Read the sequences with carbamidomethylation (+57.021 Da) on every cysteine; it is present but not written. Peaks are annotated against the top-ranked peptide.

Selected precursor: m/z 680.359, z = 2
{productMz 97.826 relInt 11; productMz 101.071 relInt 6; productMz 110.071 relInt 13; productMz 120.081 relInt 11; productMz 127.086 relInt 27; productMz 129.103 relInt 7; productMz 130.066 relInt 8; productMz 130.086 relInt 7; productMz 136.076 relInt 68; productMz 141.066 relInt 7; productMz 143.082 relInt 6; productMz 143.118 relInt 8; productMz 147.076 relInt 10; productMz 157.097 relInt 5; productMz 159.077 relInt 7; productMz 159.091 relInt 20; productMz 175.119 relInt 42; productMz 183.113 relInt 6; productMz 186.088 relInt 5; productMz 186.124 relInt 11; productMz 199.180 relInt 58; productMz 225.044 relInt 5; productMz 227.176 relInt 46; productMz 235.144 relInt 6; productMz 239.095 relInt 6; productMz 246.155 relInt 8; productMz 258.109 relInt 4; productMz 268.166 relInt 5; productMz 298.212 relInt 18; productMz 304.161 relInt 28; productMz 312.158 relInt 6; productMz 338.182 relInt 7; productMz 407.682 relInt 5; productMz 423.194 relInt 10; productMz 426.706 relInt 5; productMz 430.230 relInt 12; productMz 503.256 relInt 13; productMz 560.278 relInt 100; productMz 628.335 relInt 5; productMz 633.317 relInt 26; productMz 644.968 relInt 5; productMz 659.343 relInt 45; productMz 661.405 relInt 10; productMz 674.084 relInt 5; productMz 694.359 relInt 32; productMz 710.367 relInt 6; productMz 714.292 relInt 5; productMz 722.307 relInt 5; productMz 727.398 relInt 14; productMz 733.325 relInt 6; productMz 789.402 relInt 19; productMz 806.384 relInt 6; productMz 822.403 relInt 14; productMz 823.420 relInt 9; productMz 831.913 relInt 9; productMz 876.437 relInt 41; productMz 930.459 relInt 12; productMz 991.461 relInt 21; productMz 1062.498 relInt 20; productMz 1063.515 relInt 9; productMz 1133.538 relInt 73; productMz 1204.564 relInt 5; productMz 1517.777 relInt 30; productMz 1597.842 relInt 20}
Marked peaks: [(175.12, "y1 +R"), (304.16, "y2 +E"), (633.32, "y5 +TLD"), (789.40, "y7 +GV"), (876.44, "y8 +S"), (991.46, "y9 +D"), (1062.50, "y10 +A"), (1133.54, "y11 +A"), (227.18, "b2 +LL"), (298.21, "b3 +A"), (628.34, "b7"), (727.40, "b8 +V"), (199.18, "a2"), (258.11, "internal AAD")]
Possible identities: {"LLAADSGVTLDER": "99%"}
Mods: none | Molecular formula: C57H98N16O22 | Matched intensity: 38% | Protein's organism: Pseudomonas aeruginosa | Neutral mass: 1358.703 Da | Termini: one end was not made by the enzyme | Order taken from the database: T9-D11

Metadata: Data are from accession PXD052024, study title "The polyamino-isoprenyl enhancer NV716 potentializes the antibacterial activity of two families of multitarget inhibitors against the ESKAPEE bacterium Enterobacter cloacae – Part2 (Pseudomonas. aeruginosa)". Derived from Pseudomonas aeruginosa BWHPSA046. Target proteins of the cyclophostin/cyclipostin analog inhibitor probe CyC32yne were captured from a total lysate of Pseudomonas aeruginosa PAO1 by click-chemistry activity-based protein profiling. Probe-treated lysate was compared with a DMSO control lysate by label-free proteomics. The sample: strain: PAO1; material: total cell lysate; extract: streptavidin enrichment of desthiobiotin-clicked proteins. Peptides were produced with trypsin as the protease. The instrument was Q Exactive Plus. The peak lists were processed by MaxQuant, which moves fragments of known charge to their 1+ m/z.